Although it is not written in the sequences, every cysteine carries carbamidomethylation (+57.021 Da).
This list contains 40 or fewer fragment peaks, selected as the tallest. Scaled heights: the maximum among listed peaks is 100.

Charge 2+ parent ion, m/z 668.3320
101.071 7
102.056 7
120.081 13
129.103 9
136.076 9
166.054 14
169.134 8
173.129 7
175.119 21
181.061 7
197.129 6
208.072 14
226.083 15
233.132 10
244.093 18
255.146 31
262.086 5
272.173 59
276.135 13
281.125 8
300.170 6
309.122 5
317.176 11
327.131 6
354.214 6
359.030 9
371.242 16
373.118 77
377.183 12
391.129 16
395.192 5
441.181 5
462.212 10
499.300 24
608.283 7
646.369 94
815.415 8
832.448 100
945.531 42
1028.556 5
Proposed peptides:
* ENM(ox)LWFQVPR - confident, 99%
Modified residues: oxidation on M3
Error: +4.0 ppm
Intensity explained: 81%
Bonds covered: 8 of 9
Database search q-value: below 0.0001
From protein: Aldehyde-alcohol dehydrogenase (adhE, A0A0B7H3C5)
Order not shown by the fragments: E1-N2
Labelled peaks: 101.07: imm. Q; 102.06: a1; 120.08: imm. F; 169.13: int. VP-28; 175.12: y1; 197.13: int. VP; 226.08: b2-18; 244.09: b2; 255.15: y2-17; 262.09: int. NM(ox); 272.17: y2; 276.14: int. FQ; 300.17: int. LW; 327.13: b3-64; 354.21: y3-17; 371.24: y3; 373.12: b3-18; 391.13: b3; 462.21: int. WFQ; 499.30: y4; 646.37: y5; 815.42: y6-17; 832.45: y6; 945.53: y7

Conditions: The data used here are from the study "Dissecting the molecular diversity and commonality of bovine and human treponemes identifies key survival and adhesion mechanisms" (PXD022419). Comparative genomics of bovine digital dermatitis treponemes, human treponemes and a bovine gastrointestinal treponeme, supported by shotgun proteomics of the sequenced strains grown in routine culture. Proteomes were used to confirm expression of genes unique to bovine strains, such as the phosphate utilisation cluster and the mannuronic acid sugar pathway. Experimental condition: material: cell pellet. Digest: trypsin. Run on Q Exactive.